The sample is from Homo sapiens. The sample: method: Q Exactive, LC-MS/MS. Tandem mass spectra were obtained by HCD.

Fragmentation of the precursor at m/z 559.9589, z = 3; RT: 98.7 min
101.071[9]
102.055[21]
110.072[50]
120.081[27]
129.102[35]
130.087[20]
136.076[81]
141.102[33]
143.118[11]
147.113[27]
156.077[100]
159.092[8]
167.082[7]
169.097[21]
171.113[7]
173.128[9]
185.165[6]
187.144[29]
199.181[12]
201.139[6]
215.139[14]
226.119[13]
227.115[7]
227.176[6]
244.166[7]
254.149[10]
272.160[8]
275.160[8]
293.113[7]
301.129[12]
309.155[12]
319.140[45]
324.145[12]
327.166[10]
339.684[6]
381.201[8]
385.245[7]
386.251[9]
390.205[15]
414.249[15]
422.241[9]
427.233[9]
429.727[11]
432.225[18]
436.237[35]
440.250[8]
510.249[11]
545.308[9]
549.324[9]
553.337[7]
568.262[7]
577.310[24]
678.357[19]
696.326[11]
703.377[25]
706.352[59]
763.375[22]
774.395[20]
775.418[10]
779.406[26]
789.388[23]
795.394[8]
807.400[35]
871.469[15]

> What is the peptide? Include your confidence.
SRGIYETPAGTILYH - confident, 99%

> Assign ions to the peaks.
y(1) (156.08), imm(Y) (136.08), b(6) (706.35), imm(H) (110.07), y(2) (319.14), y(8)^2+ (436.24), b(7) (807.40), PA-28 internal (141.10), TI-28 internal (187.14), a(7) (779.41), y(6) (703.38), b(5) (577.31), b(7)-18 (789.39), PA internal (169.10), imm(E) (102.06), a(6) (678.36), y(3) (432.23), b(4) (414.25), y(8) (871.47), TI internal (215.14), PAG internal (226.12), y(2)-18 (301.13), IL-28 internal (199.18), GI-28 internal (143.12), GTI-18 internal (254.15), TPAG internal (327.17), y(8)-18^2+ (427.23), y(4) (545.31), a(4) (386.25), GTI internal (272.16), PAGTI internal (440.25), YE internal (293.11), PAGTIL internal (553.34), GTIL internal (385.25), b(2)-17 (227.12), GI internal (171.11), IL internal (227.18)

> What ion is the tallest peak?
m/z 156.077 is assigned as y(1), that is, the last residue (H), charge 1+.

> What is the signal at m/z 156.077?
The peak at m/z 156.077 is y(1): the last residue (H), charge 1+.